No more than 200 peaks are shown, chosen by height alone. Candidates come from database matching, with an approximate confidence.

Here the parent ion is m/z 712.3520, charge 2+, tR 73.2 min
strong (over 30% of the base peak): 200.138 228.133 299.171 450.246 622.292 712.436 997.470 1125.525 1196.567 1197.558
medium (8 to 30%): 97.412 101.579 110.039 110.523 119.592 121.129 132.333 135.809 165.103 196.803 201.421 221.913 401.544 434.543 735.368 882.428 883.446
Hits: {"NLAQDFLGDFGAR": "near certain"}
Modifications: none
Calculated mass: 1422.6892 Da
Mass error: +0.2 ppm
Explained intensity: 54%
Bond coverage: 6 of 12
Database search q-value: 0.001
From protein: Probable pterin-4-alpha-carbinolamine dehydratase, chloroplastic (ATP1, Q9LU63)
Cleavage: one end was not made by the enzyme
Peak assignments:
  450.246 y4+
  622.292 y6+
  735.368 y7+
  997.470 y9+
  1125.525 y10+
  1196.567 y11+
  228.133 b2+
  299.171 b3+
  200.138 a2+

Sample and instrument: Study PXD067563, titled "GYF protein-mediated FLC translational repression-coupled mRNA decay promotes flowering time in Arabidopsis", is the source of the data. This one is from Arabidopsis thaliana. Recorded for this sample: material: seedlings; time: 1 week old; genotype: wild type; treatment: GFP-Trap pull-down; extract: GFP-Trap immunoprecipitate, on-bead digest. Proteolysis: trypsin. How were the spectra acquired? On Orbitrap Eclipse, using HCD.